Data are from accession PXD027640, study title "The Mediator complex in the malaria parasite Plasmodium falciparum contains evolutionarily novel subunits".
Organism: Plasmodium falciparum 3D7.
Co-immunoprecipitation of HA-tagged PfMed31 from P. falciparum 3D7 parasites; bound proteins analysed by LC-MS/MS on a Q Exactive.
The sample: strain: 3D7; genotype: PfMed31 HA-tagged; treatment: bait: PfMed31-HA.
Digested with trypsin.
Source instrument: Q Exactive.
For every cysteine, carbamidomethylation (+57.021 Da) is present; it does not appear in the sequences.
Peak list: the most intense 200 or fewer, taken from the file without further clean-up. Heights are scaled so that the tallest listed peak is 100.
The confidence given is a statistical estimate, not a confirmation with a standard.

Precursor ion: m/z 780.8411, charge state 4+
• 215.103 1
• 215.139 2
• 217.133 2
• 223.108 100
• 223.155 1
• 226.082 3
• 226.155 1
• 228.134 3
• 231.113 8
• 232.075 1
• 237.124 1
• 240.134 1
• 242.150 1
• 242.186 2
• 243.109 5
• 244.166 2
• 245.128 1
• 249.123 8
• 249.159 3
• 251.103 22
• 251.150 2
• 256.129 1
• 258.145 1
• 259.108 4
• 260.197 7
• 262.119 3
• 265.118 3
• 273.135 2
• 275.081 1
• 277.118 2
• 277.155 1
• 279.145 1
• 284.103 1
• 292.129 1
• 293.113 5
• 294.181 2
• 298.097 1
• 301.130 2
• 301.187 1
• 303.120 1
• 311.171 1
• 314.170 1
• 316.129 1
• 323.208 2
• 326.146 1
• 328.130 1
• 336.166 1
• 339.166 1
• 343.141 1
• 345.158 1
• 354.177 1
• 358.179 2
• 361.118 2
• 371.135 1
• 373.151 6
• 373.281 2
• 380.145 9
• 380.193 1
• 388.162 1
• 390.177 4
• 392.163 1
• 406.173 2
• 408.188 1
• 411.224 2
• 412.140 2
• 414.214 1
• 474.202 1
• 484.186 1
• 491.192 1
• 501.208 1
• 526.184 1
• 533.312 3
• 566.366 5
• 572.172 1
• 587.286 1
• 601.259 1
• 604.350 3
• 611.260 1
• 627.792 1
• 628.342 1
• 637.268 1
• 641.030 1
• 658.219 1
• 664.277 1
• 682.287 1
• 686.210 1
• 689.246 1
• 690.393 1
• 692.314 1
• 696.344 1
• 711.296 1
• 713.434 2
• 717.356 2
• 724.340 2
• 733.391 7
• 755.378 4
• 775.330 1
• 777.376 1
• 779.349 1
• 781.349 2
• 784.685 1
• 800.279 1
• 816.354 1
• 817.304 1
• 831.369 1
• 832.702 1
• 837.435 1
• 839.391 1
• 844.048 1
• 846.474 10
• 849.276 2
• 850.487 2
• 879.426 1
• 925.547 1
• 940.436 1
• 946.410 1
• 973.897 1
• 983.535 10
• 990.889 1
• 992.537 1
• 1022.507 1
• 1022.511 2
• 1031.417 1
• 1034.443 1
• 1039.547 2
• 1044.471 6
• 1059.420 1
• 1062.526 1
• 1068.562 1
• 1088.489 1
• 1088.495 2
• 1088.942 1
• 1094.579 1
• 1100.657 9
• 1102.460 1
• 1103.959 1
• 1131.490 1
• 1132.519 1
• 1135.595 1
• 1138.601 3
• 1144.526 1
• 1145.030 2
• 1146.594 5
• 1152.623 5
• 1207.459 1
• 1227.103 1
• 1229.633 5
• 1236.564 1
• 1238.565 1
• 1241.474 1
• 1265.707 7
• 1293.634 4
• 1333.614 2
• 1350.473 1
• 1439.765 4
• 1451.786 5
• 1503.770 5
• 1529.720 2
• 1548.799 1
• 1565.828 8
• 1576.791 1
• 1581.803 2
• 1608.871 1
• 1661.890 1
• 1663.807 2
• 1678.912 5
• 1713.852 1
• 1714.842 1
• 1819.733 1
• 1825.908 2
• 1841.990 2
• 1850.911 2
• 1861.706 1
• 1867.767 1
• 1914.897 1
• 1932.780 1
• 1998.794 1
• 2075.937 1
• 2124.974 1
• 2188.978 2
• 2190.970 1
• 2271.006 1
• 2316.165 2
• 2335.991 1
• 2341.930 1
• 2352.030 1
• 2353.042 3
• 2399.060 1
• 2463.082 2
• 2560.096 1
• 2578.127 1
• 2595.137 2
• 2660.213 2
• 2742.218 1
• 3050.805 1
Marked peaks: 260.197 is y2 +LK, 373.281 is y3 +I, 533.312 is y4 +C, 604.350 is y5 +A, 733.391 is y6 +E, 846.474 is y7 +L, 983.535 is y8 +H, 1146.594 is y9 +Y, 1293.634 is y10 +M[Oxidation], 1503.770 is y12 +PI, 1663.807 is y13 +C, 1914.897 is y15 +HN, 692.314 is y16+++ +C, 2188.978 is y17 +N, 2352.030 is y18 +Y, 784.685 is y18+++, 251.103 is b2 +SY, 380.145 is b3 +E, 242.186 is y2-H2O, 1229.633 is y10-CH4SO, 1439.765 is y12-CH4SO, 1713.852 is y14-CH4SO, 1850.911 is y15-CH4SO, 2124.974 is y17-CH4SO, 2463.082 is y19-NH3, 223.108 is a2, 223.155 is internal HL-CO, 232.075 is internal AC, 243.109 is internal NQ, 249.123 is internal EF-CO, 251.150 is internal HL, 259.108 is internal EF-H2O, 262.119 is internal FN, 265.118 is internal YE-CO, 273.135 is internal YH-CO, 275.081 is internal NC, 277.118 is internal EF, 292.129 is internal QY, 293.113 is internal YE, 298.097 is internal CH, 301.130 is internal YH, 314.170 is internal LEA, 345.158 is internal ACI, 358.179 is internal PIM[Oxidation], 361.118 is internal EAC, 380.193 is internal HLE, 390.177 is internal FNQ, 406.173 is internal NQY, 412.140 is internal NCH, 414.214 is internal YHL, 474.202 is internal LEAC, 526.184 is internal NCHN, 572.172 is internal CHNC, 1714.842 is y14-CH4SO isotope, 2353.042 is y18 isotope
Suggested sequence: SYEFNQYNCHNCPIM[Oxidation]YHLEACILK
Confidence: 99%
Competing matches: none
Modified residues: oxidation on M15
Calculated monoisotopic mass: 3119.3398 Da
Precursor mass error: -1.4 ppm
Intensity explained: 55%
Bonds covered: 17 of 23
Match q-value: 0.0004
Taxon: Plasmodium falciparum
Measured neutral mass: 3119.335 Da
Stretches of unproven order: S1-Y2, F4-Q6, H10-N11, P13-I14, L23-K24